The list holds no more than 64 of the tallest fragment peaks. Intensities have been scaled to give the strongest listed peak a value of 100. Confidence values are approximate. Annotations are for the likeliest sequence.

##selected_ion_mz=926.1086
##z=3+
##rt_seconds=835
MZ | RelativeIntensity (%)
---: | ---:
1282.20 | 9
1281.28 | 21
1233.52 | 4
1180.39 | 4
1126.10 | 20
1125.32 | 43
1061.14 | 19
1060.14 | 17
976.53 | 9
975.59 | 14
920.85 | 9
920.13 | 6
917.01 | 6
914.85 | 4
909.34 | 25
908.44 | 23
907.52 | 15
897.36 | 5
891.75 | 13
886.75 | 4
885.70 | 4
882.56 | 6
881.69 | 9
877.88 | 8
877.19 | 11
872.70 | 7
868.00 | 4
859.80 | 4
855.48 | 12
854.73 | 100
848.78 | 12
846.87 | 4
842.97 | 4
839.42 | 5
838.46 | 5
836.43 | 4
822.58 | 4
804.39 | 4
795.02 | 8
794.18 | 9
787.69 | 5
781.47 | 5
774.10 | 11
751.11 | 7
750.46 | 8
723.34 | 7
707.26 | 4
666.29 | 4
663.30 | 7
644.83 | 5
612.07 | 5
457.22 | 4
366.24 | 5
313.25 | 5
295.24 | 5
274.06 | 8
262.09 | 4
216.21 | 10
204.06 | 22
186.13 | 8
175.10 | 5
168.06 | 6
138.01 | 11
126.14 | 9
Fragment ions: 175.10 [y1]; 216.21 [b2]; 295.24 [b3-H2O]; 313.25 [b3]; 774.10 [y14^2]; 838.46 [y15^2]; 854.73 [y23^3]; 975.59 [y17^2]; 1125.32 [y20^2]; 1281.28 [y23^2]
Top candidate: SQPSQPSDHHETPPAAPDRNPQNIR
Conf.: 90%
Formula: C115H178N40O41
Precursor error: -1.2 ppm
Explained intensity: 33%
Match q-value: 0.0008
Order taken from the database: S1-Q2, S4-Q5, P6-D8, T12-I24

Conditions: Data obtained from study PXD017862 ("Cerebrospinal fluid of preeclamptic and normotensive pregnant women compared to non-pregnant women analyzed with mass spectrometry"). Sample origin: Homo sapiens. The study asks whether pregnancy-related proteins in cerebrospinal fluid are associated with preeclampsia. CSF collected at spinal anesthesia from preeclamptic women, normotensive pregnant women and non-pregnant women was compared by label-free proteomics. The sample: material: cerebrospinal fluid; clinical group: preeclampsia. The proteins were cleaved with trypsin. The spectra were recorded on Orbitrap Fusion Lumos. The fragment scans are low resolution (about ±0.5 m/z).